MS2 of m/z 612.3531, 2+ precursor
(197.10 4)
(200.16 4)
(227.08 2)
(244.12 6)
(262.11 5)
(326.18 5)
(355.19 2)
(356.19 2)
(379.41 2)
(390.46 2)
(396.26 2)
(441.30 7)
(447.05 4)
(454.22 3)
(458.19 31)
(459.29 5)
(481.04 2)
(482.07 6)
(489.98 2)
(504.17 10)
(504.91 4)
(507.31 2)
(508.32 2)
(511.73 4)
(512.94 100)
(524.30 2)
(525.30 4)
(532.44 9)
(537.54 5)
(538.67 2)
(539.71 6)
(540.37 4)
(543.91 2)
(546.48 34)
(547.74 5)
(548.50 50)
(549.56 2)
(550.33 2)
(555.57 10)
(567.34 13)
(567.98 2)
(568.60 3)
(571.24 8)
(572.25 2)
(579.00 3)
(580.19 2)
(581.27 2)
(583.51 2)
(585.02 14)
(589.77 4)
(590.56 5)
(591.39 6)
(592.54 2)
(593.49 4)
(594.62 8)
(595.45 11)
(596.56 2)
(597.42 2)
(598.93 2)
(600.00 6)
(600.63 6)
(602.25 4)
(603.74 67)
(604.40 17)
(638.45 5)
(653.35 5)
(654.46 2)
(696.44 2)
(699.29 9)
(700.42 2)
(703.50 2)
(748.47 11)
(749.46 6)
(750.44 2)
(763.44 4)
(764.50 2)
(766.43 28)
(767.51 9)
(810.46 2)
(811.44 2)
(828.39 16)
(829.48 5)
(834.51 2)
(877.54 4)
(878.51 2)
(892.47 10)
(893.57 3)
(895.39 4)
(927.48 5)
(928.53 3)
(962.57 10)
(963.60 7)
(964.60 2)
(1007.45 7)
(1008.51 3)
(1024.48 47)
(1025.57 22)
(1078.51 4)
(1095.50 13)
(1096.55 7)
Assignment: KAPVEKIPVEN (prob. 99%)
Mods: none | Elemental formula: C55H94N14O17 | Theoretical neutral mass: 1222.6921 Da | Error: -0.4 ppm | Backbone bonds with an ion: 9 of 10 | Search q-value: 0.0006 | Protein match: Early noduline 7 (ENOD7, Q43620)
Labelled peaks: 262.11 = y2, 458.19 = y4, 571.24 = y5, 699.29 = y6, 828.39 = y7, 927.48 = y8, 1024.48 = y9, 512.94 = y9++, 1095.50 = y10, 548.50 = y10++, 200.16 = b2, 396.26 = b4, 525.30 = b5, 653.35 = b6, 766.43 = b7, 962.57 = b9, 546.48 = b10++, 244.12 = y2-H2O, 1007.45 = y9-NH3, 1078.51 = y10-NH3, 748.47 = b7-H2O, 603.74 = p-H2O++, 459.29 = y4 13C, 572.25 = y5 13C, 654.46 = b6 13C, 700.42 = y6 13C, 767.51 = b7 13C, 829.48 = y7 13C, 928.53 = y8 13C, 963.60 = b9 13C, 1008.51 = y9-NH3 13C, 1025.57 = y9 13C, 1096.55 = y10 13C

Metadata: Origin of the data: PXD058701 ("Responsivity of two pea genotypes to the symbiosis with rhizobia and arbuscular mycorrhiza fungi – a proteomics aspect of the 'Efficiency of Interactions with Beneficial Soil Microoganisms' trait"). This one is from Lathyrus oleraceus. Recorded for this sample: strain: k-3358 (low responsive); material: root; treatment: Rhizobium leguminosarum bv. viciae RCAM 1026 + arbuscular mycorrhizal fungi; time: 4 weeks growth; medium: non-sterile soil. The digestion used trypsin. Fragment spectra were generated by CID and measured on LTQ Orbitrap. Fragments were measured at unit resolution, so match them within 0.5 m/z.